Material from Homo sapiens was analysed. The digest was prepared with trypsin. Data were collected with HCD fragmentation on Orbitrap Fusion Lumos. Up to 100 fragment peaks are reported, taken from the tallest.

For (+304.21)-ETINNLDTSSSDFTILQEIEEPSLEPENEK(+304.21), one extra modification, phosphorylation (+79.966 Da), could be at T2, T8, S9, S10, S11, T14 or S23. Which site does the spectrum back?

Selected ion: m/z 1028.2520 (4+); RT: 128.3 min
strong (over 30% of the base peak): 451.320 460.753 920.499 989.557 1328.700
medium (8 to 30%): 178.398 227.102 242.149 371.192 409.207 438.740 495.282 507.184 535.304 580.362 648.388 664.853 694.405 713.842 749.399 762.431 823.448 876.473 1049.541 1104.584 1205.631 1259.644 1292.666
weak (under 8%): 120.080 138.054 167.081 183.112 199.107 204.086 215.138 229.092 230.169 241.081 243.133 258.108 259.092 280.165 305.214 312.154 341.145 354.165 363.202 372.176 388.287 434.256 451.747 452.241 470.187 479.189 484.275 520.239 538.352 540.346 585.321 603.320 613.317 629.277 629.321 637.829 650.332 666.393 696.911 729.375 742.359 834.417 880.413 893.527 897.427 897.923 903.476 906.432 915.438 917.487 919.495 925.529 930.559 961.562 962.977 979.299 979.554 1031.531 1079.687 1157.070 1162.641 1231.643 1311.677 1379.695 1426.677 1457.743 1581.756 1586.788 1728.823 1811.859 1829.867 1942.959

The ion evidence from y9 2+ at 713.842, y9 at 1426.677 and b15 at 1942.959 matches a modified S23 and not a modification on T14. The site that agrees with y9 2+ at 713.842, y9 at 1426.677 and b12 at 1581.756 is S23 and not S11. Fits S23, not S10: y9 2+ at 713.842, y9 at 1426.677 and b12 at 1581.756. S23 bears the modification, and the peptide is (+304.21)-ETINNLDTSSSDFTILQEIEEPS(+79.97)LEPENEK(+304.21).

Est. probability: 0.99
Identified fragments:
- immonium F, 120.080
- internal EP-CO, 199.107
- internal TI, 215.138
- internal EP, 227.102
- internal NN, 229.092
- internal EE-H2O, 241.081
- internal LQ, 242.149
- internal EI, 243.133
- internal QE, 258.108
- internal EE, 259.092
- cleaved tag, 305.214
- internal PEN, 341.145
- internal EIE-H2O, 354.165
- internal LQE, 371.192
- internal EIE, 372.176
- b1, 434.256
- y1, 451.320
- y5-H2O 2+, 451.747
- y5-NH3 2+, 452.241
- y5 2+, 460.753
- internal EPEN, 470.187
- internal ILQE, 484.275
- internal EPS(+79.97)L, 507.184
- b2, 535.304
- y2, 580.362
- b3, 648.388
- y9-H3PO4 2+, 664.853
- y3, 694.405
- y9 2+, 713.842
- y10-H3PO4 2+, 729.375
- b4, 762.431
- y4, 823.448
- b5, 876.473
- y5-NH3, 903.476
- y5, 920.499
- a6, 961.562
- b6, 989.557
- y6-H2O, 1031.531
- y6, 1049.541
- b7, 1104.584
- b8, 1205.631
- y8-H3PO4, 1231.643
- b9, 1292.666
- y9-H3PO4, 1328.700
- b10, 1379.695
- y9, 1426.677
- y10-H3PO4, 1457.743
- b12, 1581.756
- y11-H3PO4, 1586.788
- b13, 1728.823
- b14-H2O, 1811.859
- b14, 1829.867
- b15, 1942.959